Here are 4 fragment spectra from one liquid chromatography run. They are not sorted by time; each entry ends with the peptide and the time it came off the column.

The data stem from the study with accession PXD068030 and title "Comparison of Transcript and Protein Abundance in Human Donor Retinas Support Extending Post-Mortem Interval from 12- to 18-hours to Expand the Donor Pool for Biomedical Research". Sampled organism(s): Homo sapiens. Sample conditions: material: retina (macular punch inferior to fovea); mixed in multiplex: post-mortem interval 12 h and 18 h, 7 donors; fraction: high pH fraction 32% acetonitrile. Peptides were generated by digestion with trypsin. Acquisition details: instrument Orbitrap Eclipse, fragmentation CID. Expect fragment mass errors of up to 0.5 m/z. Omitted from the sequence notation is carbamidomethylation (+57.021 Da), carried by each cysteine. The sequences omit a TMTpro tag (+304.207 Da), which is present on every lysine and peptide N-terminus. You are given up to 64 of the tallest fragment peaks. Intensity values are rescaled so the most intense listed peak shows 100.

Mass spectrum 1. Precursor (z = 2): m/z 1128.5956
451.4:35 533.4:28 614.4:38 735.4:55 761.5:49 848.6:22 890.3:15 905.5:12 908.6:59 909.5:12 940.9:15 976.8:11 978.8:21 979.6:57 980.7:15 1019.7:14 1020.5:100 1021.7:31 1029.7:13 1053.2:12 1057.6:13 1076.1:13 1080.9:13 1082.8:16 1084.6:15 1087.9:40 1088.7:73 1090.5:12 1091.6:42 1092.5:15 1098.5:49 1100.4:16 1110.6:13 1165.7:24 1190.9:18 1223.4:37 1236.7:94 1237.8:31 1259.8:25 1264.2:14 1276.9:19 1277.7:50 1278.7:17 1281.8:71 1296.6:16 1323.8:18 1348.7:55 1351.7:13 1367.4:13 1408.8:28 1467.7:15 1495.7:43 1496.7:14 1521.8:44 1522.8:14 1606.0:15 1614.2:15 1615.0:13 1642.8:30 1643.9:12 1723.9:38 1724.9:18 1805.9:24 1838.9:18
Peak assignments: 451.4 -> y1 +K, 614.4 -> y2 +Y, 761.5 -> y3 +F, 908.6 -> y4 +F, 979.6 -> y5 +A, 1165.7 -> y6 +W, 1236.7 -> y7 +A, 1351.7 -> y8 +D, 1408.8 -> y9 +G, 1521.8 -> y10 +L, 1723.9 -> y12 +SD, 1838.9 -> y13 +D, 533.4 -> b2 +ID, 735.4 -> b4 +SD, 848.6 -> b5 +L, 905.5 -> b6 +G, 1020.5 -> b7 +D, 1091.6 -> b8 +A, 1277.7 -> b9 +W, 1348.7 -> b10 +A, 1495.7 -> b11 +F, 1642.8 -> b12 +F, 1805.9 -> b13 +Y, 909.5 -> y4 isotope, 980.7 -> y5 isotope, 1021.7 -> b7 isotope, 1092.5 -> b8 isotope, 1237.8 -> y7 isotope, 1278.7 -> b9 isotope, 1496.7 -> b11 isotope, 1522.8 -> y10 isotope, 1643.9 -> b12 isotope, 1724.9 -> y12 isotope
Top hit: IDSDLGDAWAFFYK
Probability correct: 99%
Recorded at 103.6 min

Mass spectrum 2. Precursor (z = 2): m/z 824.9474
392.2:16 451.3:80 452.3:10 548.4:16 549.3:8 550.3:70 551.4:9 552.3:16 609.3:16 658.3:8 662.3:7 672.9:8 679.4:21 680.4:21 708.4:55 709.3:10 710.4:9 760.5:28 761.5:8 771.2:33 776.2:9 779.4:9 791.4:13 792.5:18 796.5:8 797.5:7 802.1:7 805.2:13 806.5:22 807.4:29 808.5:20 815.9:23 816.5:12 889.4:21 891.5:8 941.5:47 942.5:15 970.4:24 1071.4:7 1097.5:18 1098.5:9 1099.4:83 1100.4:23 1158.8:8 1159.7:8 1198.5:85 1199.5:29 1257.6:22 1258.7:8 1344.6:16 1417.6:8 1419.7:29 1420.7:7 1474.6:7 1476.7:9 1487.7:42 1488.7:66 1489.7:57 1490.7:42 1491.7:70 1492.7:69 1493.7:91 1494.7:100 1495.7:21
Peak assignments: 451.3 -> y1 +K, 550.3 -> y2 +V, 679.4 -> y3 +E, 941.5 -> y5 +DF, 1097.5 -> y7 +GV, 1257.6 -> y8 +C, 392.2 -> b1 +S, 552.3 -> b2 +C, 609.3 -> b3 +G, 708.4 -> b4 +V, 970.4 -> b6 +DF, 1099.4 -> b7 +E, 1198.5 -> b8 +V, 662.3 -> y3-NH3, 1071.4 -> a7, 815.9 -> precursor-H2O 2+, 452.3 -> y1 isotope, 551.4 -> y2 isotope, 709.3 -> b4 isotope, 942.5 -> y5 isotope, 1098.5 -> y7 isotope, 1100.4 -> b7 isotope, 1199.5 -> b8 isotope, 1258.7 -> y8 isotope
Top hit: SCGVDFEVK
Probability correct: 99%
Recorded at 54.6 min

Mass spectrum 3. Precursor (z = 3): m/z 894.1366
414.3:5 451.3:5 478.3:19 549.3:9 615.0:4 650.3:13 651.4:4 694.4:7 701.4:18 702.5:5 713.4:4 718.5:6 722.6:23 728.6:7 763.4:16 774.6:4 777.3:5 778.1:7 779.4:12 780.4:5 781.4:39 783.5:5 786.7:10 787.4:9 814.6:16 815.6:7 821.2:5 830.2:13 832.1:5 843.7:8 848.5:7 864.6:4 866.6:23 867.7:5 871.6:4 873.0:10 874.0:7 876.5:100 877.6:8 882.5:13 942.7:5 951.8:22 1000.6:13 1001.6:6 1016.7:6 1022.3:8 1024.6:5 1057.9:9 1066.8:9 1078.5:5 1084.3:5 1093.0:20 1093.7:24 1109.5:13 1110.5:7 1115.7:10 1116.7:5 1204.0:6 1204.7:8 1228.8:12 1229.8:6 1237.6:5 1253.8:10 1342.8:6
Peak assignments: 478.3 -> y4, 549.3 -> y5 +A, 650.3 -> y6 +T, 779.4 -> y7 +E, 1022.3 -> y9 +NE, 1109.5 -> y10 +S, 1237.6 -> y11 +Q, 783.5 -> y14 2+ +INT, 701.4 -> b4, 814.6 -> b5 +L, 1000.6 -> b6 +W, 1115.7 -> b7 +D, 1228.8 -> b8 +I, 1342.8 -> b9 +N, 722.6 -> b10 2+ +T, 786.7 -> b11 2+ +Q, 830.2 -> b12 2+ +S, 951.8 -> b14 2+ +NE, 1066.8 -> b16 2+ +ET, 1253.8 -> b20 2+, 713.4 -> b10-H2O 2+, 1057.9 -> b16-H2O 2+, 651.4 -> y6 isotope, 702.5 -> b4 isotope, 780.4 -> y7 isotope, 815.6 -> b5 isotope, 1001.6 -> b6 isotope, 1110.5 -> y10 isotope, 1116.7 -> b7 isotope, 1229.8 -> b8 isotope
Top hit: ALLVLWDINTQSNEETAGM[Oxidation]VR
Probability correct: 99%
Recorded at 96.1 min

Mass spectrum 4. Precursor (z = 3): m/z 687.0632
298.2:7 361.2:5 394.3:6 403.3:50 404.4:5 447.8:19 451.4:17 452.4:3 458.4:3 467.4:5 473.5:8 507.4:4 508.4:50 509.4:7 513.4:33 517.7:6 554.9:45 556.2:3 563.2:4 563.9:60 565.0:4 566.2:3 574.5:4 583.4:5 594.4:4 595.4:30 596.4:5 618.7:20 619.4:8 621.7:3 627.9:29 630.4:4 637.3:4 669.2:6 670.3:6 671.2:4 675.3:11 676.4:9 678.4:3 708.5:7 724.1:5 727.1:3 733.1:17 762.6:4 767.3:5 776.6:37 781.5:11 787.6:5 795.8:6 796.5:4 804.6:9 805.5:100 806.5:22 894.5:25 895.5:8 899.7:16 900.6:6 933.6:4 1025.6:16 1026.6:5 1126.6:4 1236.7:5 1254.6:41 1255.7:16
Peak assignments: 451.4 -> y1 +K, 508.4 -> y2 +G, 595.4 -> y3 +S, 298.2 -> y3 2+, 708.5 -> y4 +L, 805.5 -> y5 +P, 403.3 -> y5 2+, 933.6 -> y6 +Q, 467.4 -> y6 2+, 583.4 -> y8 2+ +MT, 781.5 -> b4, 894.5 -> b5 +I, 447.8 -> b5 2+, 1025.6 -> b6 +M, 513.4 -> b6 2+, 1126.6 -> b7 +T, 563.9 -> b7 2+, 1254.6 -> b8 +Q, 627.9 -> b8 2+, 733.1 -> b10 2+ +PL, 776.6 -> b11 2+ +S, 787.6 -> y5-H2O, 554.9 -> b7-H2O 2+, 1236.7 -> b8-H2O, 724.1 -> b10-H2O 2+, 452.4 -> y1 isotope, 509.4 -> y2 isotope, 596.4 -> y3 isotope, 806.5 -> y5 isotope, 895.5 -> b5 isotope, 1026.6 -> b6 isotope, 1255.7 -> b8 isotope
Top hit: VDVYIMTQPLSGK
Probability correct: 99%
Recorded at 78.1 min